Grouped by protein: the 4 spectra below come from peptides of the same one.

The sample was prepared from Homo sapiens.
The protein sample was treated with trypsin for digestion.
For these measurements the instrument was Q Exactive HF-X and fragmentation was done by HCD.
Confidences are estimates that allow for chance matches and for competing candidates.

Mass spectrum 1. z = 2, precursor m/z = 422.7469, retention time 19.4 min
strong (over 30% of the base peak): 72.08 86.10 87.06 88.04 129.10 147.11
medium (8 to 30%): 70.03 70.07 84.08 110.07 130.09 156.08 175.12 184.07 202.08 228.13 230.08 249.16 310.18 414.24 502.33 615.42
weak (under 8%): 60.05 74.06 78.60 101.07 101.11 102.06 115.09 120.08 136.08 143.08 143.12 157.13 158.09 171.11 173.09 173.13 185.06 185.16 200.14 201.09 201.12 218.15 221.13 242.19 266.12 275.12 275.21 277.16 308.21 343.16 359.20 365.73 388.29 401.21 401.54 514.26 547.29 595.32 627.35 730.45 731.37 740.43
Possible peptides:
1. NDLNLKK - 0.99
Marked peaks: imm. K-NH3 at 84.08, imm. L/I at 86.10, a1 at 87.06, imm. D at 88.04, imm. K at 101.11, y1-H2O at 129.10, y1-NH3 at 130.09, y1 at 147.11, int LN-CO at 200.14, a2 at 202.08, int LN at 228.13, b2 at 230.08, int LK at 242.19, y2 at 275.21, y5^2 at 308.21, b3 at 343.16, y6^2 at 365.73, y3 at 388.29, p-NH3^2 at 414.24, y4 at 502.33, y5 at 615.42, y6 at 730.45

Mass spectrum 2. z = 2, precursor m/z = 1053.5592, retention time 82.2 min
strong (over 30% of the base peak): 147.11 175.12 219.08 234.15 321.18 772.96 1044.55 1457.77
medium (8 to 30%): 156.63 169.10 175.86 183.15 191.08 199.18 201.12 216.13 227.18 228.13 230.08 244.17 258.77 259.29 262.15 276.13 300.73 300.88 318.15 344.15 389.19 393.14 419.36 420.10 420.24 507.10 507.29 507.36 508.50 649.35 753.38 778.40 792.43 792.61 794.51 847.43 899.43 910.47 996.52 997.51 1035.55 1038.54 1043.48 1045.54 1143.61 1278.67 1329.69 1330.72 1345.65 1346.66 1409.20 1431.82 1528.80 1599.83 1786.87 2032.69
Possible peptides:
1. SMVEDITGLRLLEAASVSSK - 0.99
Marked peaks: y1 at 147.11, a2 at 191.08, int LL-CO at 199.18, y2-H2O at 216.13, b2 at 219.08, int LL at 227.18, y2 at 234.15, b3 at 318.15, y3 at 321.18, int VED at 344.15, y4 at 420.24, y7 at 649.35, y15^2 at 772.96, y8 at 778.40, p-H2O^2 at 1044.55, y14 at 1431.82, b13 at 1457.77, b14 at 1528.80, b15 at 1599.83

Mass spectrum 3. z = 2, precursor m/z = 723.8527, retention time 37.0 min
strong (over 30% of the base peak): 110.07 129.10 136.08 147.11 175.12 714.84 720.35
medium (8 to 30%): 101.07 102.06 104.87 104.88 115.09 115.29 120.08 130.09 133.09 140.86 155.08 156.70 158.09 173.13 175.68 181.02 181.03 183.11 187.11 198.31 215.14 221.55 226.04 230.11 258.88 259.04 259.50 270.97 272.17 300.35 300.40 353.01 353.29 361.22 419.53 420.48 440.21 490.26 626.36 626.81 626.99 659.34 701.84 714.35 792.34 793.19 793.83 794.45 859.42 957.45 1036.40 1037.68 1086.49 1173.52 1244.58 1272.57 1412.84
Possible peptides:
1. [Gln->pyro-Glu]-QVTQMRTEESVR - 0.99
Marked peaks: imm. Q at 101.07, imm. E at 102.06, y1-NH3 at 158.09, y1 at 175.12, a2 at 183.11, y3 at 361.22, b4 at 440.21, y4 at 490.26, y11-H2O^2 at 659.34, p-H2O^2 at 714.84, y6 at 720.35, y7-NH3 at 859.42, b8 at 957.45, b9 at 1086.49, b10 at 1173.52, a11 at 1244.58, b11 at 1272.57

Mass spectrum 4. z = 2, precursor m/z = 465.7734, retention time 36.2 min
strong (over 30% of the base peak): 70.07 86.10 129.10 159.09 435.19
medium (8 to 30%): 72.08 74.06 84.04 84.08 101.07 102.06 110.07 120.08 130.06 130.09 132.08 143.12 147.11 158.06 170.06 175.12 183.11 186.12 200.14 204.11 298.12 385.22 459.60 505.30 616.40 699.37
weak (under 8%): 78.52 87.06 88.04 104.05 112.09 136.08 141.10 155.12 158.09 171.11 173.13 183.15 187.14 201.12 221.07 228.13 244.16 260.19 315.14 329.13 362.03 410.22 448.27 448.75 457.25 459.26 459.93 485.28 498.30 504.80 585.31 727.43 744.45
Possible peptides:
1. WQLDKIK - 0.98
Marked peaks: imm. Q-NH3 at 84.04, imm. K-NH3 at 84.08, imm. L/I at 86.10, imm. D at 88.04, imm. Q at 101.07, y1-H2O at 129.10, y1-NH3 at 130.09, y1 at 147.11, imm. W at 159.09, y2 at 260.19, b2-NH3 at 298.12, b2 at 315.14, b3-H2O at 410.22, p-NH3^2 at 457.25, y5 at 616.40, y6-NH3 at 727.43, y6 at 744.45

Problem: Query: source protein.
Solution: Desmoplakin (DSP, P15924).